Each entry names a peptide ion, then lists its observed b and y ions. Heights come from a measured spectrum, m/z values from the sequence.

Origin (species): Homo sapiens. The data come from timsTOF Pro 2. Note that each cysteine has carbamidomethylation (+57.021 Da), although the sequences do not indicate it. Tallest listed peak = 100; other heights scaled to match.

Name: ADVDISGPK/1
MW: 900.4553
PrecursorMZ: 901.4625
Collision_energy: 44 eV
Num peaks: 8
244.166 99 y2+
301.187 67 y3+
388.219 95 y4+
401.167 72 b4+
501.303 52 y5+
514.251 91 b5+
658.304 100 b7+
715.398 84 y7+

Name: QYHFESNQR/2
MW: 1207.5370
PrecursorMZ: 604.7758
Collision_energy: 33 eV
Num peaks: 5
504.252 60 y4+
633.295 65 y5+
780.363 46 y6+
917.422 57 y7+
1034.433 100 b8+

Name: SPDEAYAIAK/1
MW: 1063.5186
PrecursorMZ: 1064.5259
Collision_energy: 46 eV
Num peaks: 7
500.199 43 b5+
565.334 50 y5+
636.372 31 y6+
663.262 81 b6+
734.299 100 b7+
847.383 62 b8+
918.420 42 b9+

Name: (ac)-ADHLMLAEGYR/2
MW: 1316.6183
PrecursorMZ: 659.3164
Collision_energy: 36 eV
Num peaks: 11
366.141 100 b3+
395.204 6 y3+
479.225 61 b4+
524.246 63 y4+
595.283 45 y5+
610.265 55 b5+
708.367 35 y6+
723.349 14 b6+
839.408 99 y7+
923.429 17 b8+
952.492 79 y8+

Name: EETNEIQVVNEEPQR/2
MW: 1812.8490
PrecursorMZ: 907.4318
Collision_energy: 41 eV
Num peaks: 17
400.230 47 y3+
529.273 52 y4+
603.226 100 b5+
658.315 44 y5+
716.310 22 b6+
772.358 61 y6+
844.368 34 b7+
871.427 32 y7+
943.437 21 b8+
970.495 21 y8+
1042.505 18 b9+
1098.554 36 y9+
1211.638 17 y10+
1285.591 25 b11+
1340.680 26 y11+
1454.723 13 y12+
1555.771 21 y13+